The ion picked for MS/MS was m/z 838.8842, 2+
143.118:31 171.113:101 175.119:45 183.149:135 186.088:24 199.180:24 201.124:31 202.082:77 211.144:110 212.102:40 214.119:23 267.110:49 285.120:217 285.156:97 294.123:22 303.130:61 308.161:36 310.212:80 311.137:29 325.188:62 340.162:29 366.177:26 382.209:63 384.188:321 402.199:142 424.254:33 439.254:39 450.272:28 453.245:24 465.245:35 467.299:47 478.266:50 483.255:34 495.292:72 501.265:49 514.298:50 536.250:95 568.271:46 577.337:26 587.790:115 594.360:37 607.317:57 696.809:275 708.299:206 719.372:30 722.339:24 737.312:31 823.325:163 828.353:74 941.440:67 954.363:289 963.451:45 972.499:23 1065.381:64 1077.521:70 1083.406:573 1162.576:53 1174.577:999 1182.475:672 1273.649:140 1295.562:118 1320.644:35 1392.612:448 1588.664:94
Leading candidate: VANPIVEMDGDEMTR (firm, 99%)
Mods: none; Explained intensity: 55%; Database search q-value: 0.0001; Residues the ladder does not order: V1-A2, G10-D11, E12-T14
Peak annotations:
175.119,y1
536.250,y4
708.299,y6
823.325,y7
954.363,y8
1083.406,y9
1182.475,y10
1295.562,y11
1392.612,y12
696.809,y12++
171.113,b2
285.156,b3
382.209,b4
495.292,b5
594.360,b6
478.266,b5-NH3
577.337,b6-NH3
143.118,a2
467.299,a5
183.149,PI-CO internal
186.088,AN internal
211.144,PI internal
212.102,NP internal
310.212,PIV internal
325.188,NPI internal
424.254,NPIV internal
439.254,PIVE internal

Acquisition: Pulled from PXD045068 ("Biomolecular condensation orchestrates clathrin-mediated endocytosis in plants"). The sample comes from Arabidopsis thaliana. Conditions of this sample: strain: PSB-D; material: cell suspension culture. Enzymatic digestion was performed using trypsin. Instrument used: Q Exactive.